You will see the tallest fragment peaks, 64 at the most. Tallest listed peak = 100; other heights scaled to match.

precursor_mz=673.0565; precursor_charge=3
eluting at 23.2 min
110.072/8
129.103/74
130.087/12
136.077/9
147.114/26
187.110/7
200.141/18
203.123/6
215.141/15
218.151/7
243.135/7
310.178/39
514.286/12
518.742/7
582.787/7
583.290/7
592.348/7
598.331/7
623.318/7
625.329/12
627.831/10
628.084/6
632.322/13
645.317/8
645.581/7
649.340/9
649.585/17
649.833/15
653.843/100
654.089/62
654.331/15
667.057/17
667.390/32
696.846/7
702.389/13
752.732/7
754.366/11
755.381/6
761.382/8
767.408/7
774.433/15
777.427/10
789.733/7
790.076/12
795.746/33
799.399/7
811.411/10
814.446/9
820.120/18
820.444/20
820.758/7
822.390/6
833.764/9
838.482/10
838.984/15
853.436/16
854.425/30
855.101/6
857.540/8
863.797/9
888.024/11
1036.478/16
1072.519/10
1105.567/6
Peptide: EIVKELDRYIVGQKQAK
Estimated confidence: probable, 90%
Modified residues: none
Formula: C90H153N25O27
Calculated mass: 2016.1368 Da
Error: +5.4 ppm
Explained intensity: 28%
Bond coverage: 5 of 16
Order taken from the database: E1-I2, E5-Q15
Assigned peaks: 129.103: y1-H2O+; 130.087: y1-NH3+; 136.077: Imm-Y; 147.114: y1+; 200.141: y2-H2O+; 215.141: a2+; 218.151: y2+; 243.135: b2+; 592.348: y15+++; 667.057: precursor-H2O+++; 667.390: precursor-H2O+++ 13C; 774.433: y13++; 838.482: y14++; 838.984: y14++ 13C; 888.024: y15++

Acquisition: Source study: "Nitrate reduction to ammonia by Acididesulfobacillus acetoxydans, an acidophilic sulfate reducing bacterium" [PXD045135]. Taxon: Acididesulfobacillus acetoxydans. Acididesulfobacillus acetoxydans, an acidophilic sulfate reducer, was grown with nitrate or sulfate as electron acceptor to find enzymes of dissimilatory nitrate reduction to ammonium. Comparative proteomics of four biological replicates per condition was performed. Conditions of this sample: strain: DSM 29876; material: cells; medium: anoxic basal medium with glycerol and yeast extract; time: mid-exponential phase; treatment: sulfate as electron acceptor (20 mM sulfate). Proteolysis: trypsin. These are HCD spectra acquired on Orbitrap Exploris 480.